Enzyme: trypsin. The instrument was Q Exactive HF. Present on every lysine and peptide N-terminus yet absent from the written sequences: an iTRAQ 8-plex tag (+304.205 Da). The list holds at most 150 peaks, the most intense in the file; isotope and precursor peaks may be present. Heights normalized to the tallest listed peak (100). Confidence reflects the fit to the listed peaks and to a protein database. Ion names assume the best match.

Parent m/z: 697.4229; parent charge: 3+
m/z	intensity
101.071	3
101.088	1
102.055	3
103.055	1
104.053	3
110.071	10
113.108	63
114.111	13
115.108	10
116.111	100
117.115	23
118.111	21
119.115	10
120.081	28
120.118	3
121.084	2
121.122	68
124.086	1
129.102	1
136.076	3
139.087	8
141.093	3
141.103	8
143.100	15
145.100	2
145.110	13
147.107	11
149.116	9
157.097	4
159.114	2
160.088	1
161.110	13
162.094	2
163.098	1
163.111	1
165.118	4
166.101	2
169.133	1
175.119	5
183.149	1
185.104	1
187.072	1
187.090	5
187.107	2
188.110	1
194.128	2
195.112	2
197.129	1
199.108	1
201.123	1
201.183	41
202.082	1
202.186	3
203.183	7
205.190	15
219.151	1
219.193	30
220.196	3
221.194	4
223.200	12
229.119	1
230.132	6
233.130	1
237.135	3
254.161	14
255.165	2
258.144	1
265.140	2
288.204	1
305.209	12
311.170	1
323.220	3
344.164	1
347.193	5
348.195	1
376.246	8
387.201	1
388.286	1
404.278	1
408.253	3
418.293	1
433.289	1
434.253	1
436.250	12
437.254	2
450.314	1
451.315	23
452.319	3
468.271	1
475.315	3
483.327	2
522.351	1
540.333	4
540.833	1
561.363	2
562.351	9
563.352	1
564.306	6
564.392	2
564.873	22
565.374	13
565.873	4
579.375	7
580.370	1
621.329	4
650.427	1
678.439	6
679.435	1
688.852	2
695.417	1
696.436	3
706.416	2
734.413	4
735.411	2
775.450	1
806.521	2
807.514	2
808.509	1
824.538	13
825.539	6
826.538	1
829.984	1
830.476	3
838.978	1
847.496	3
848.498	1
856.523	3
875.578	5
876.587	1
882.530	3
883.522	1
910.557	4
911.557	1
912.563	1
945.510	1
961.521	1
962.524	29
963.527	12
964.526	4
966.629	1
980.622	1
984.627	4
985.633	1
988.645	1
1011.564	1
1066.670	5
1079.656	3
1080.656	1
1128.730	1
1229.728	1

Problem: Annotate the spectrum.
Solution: 101.07 = imm. Q | 104.05 = imm. M | 113.11 = reporter ion | 114.11 = reporter ion | 115.11 = reporter ion | 116.11 = reporter ion | 117.12 = reporter ion | 118.11 = reporter ion | 119.12 = reporter ion | 120.12 = reporter ion | 121.12 = reporter ion | 305.21 = intact tag | 408.25 = a1 | 436.25 = b1 | 437.25 = b1 isotope | 451.32 = y1 | 452.32 = y1 isotope | 564.31 = b2 | 564.39 = y2 | 564.87 = y7(2+) | 565.37 = y7(2+) isotope | 565.87 = y7(2+) 2nd isotope | 621.33 = b3 | 706.42 = a4 | 734.41 = b4 | 735.41 = b4 isotope | 830.48 = b5-17 | 847.50 = b5 | 848.50 = b5 isotope | 875.58 = y5 | 876.59 = y5 isotope | 962.52 = b6 | 963.53 = b6 isotope | 964.53 = b6 2nd isotope | 1128.73 = y7

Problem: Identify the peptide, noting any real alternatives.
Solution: MQGILDPRPTIIK (99%)

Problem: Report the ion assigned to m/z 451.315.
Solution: That's y1 at m/z 451.315, in other words the last residue (K), charge 1+.